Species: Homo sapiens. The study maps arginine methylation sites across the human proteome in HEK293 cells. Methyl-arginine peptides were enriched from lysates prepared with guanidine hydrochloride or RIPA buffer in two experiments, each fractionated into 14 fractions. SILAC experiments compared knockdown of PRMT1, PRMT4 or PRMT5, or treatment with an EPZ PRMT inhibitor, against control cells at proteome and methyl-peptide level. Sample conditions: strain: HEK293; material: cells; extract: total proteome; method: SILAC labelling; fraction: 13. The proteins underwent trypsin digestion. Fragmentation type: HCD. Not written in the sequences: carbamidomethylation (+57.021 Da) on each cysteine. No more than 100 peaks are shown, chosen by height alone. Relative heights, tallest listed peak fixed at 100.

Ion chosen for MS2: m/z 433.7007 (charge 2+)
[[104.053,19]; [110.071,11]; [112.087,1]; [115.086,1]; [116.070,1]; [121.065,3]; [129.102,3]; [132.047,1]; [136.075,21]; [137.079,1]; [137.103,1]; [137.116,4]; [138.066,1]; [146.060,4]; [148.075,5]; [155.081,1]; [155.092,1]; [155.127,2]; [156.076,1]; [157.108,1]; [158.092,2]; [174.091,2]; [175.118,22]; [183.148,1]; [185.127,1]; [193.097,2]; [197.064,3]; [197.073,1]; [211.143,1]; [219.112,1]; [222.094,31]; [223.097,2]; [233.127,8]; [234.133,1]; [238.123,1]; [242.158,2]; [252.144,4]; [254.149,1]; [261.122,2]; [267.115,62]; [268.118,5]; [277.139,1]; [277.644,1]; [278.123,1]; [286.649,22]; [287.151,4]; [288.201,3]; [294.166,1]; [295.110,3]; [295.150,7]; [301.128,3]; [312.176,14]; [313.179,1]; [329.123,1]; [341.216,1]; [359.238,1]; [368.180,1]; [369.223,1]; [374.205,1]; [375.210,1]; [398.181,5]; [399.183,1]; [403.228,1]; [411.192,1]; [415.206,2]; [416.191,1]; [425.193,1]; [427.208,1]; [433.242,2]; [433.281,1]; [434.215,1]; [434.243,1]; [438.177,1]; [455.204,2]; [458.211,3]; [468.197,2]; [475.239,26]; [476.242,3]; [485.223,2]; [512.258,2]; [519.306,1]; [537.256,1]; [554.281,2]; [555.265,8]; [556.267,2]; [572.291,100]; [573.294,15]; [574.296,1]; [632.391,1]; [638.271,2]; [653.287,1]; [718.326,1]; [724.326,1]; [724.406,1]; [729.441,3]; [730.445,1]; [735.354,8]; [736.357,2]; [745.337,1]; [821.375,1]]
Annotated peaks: 175.118 [y1]; 312.176 [y2]; 475.239 [y3]; 572.291 [y4]; 286.649 [y4++]; 735.354 [y5]; 368.180 [y5++]; 295.110 [b2]; 157.108 [y1-H2O]; 158.092 [y1-NH3]; 294.166 [y2-H2O]; 295.150 [y2-NH3]; 458.211 [y3-NH3]; 554.281 [y4-H2O]; 555.265 [y4-NH3]; 718.326 [y5-NH3]; 267.115 [a2]; 233.127 [int YP-CO]; 261.122 [int YP]; 301.128 [int YH]; 398.181 [int PYH]; 104.053 [imm M]; 110.071 [imm H]; 112.087 [imm R-NH3]; 136.075 [imm Y]; 137.079 [imm Y 13C]; 234.133 [int YP-CO 13C]; 268.118 [a2 13C]; 287.151 [y4++ 13C]; 313.179 [y2 13C]; 399.183 [int PYH 13C]; 476.242 [y3 13C]; 556.267 [y4-NH3 13C]; 573.294 [y4 13C]; 574.296 [y4 13C2]; 736.357 [y5 13C]
Ranking: {"MYPYHR": 0.99}
PTMs: none
Molecular formula: C40H55N11O9S
Calculated mass: 865.3905 Da
Precursor mass error: -4.2 ppm
Bond coverage: 5 of 5
Protein's organism: Homo sapiens
Observed mass: 865.387 Da